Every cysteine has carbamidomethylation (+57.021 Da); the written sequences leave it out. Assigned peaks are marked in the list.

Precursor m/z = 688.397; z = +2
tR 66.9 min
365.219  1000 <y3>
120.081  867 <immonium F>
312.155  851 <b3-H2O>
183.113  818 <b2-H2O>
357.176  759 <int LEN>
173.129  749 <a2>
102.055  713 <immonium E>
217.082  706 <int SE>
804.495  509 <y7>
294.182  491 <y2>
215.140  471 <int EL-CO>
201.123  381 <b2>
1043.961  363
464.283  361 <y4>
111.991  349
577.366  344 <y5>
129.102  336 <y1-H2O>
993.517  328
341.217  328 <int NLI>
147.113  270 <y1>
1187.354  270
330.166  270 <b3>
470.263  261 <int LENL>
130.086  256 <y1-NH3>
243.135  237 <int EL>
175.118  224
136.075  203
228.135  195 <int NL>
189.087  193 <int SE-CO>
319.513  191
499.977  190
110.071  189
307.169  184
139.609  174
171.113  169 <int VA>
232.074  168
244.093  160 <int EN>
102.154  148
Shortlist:
  ISELENLIVAFK (prob. 99%)
Elemental formula: C64H106N14O19 | Share of listed intensity explained: 80% | Backbone bonds with an ion: 8 of 11 | Precursor neutral mass: 1374.779 Da

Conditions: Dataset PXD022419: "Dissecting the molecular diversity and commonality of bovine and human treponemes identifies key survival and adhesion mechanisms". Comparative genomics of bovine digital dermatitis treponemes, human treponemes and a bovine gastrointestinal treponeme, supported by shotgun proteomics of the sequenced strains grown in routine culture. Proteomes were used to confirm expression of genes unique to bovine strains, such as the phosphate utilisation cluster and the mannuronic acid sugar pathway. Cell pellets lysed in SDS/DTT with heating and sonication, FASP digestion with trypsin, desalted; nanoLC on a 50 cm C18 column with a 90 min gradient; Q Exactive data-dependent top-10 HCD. Conditions of this sample: organism: Treponema pedis; material: cell pellet. Peptides were generated by digestion with trypsin. Instrument of acquisition: Q Exactive.